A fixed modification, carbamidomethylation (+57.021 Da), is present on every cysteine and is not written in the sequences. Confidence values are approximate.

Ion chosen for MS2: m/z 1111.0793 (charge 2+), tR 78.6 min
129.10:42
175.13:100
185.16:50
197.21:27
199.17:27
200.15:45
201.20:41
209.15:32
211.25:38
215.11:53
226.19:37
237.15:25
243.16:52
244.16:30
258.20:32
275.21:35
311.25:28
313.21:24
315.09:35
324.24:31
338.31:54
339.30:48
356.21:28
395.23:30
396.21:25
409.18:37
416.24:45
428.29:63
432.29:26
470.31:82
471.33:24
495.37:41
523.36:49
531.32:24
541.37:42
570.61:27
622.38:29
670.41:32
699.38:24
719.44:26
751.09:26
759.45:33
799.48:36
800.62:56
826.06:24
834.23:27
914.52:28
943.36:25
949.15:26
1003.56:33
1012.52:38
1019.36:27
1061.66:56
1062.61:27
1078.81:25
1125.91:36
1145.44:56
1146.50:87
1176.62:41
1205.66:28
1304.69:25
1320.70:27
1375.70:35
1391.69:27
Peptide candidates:
1. GAPLLAVHAWSDANVAGYPGVR (0.99)
Mass error: +0.0 ppm | Share of listed intensity explained: 27% | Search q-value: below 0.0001 | Measured neutral mass: 2220.144 Da | Residues whose order the peaks leave open: G1-A2, L4-A6, S11-D12, A13-V15, A16-Y18, P19-V21
Fragment matches:
- 129.10: b2
- 175.13: y1
- 226.19: b3
- 311.25: a4
- 313.21: y3-H2O
- 428.29: y4
- 495.37: a6
- 523.36: b6
- 622.38: b7
- 719.44: y7
- 759.45: b8
- 800.62: y15^2+
- 914.52: y9-H2O
- 1003.56: y10
- 1205.66: y12
- 1391.69: y13

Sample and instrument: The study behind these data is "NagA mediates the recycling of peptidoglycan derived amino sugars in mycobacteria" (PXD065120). Sample origin: Mycolicibacterium smegmatis. Experimental condition: material: whole cells; medium: Middlebrook 7H9; time: mid-exponential phase (OD600 0.8); genotype: wild type. Enzymatic digestion was performed using trypsin. The instrument used was Orbitrap Fusion. MS2 resolution: low (0.5 m/z tolerance).